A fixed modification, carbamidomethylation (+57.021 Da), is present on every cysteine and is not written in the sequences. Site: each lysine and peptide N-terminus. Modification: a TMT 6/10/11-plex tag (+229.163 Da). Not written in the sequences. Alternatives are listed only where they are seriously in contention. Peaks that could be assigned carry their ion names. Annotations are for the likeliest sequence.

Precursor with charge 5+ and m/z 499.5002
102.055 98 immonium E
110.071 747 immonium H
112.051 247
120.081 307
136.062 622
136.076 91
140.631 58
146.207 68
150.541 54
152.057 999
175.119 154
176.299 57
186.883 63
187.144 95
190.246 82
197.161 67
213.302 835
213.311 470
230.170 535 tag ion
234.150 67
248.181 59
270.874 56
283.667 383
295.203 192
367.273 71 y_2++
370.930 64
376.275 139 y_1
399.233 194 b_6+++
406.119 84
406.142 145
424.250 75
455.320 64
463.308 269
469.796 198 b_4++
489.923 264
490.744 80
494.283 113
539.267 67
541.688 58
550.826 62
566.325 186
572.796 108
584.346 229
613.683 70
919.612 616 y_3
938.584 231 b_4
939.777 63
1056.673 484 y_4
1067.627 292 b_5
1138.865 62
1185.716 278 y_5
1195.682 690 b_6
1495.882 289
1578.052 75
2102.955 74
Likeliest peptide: HVKDEQIEHWKK [secure, 99%]
Mods: only the fixed ones
Elemental formula: C103[13C]16H189N25[15N]4O28
Theoretical neutral mass: 2492.4675 Da
Precursor mass error: -1.2 ppm
Bonds covered: 8 of 11
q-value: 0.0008
Precursor neutral mass: 2492.465 Da
Stretches of unproven order: H1-D4

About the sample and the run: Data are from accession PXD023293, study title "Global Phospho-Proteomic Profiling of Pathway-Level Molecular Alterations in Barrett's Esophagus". Material from Homo sapiens was analysed. Experimental condition: material: esophageal biopsy; multiplexed: Barrett's esophagus, paired adjacent normal and non-Barrett's control biopsies. enzyme=trypsin. The mass spectrometer used for acquisition was Q Exactive HF-X. Fragments with a clear isotope pattern were recalculated as singly charged ions.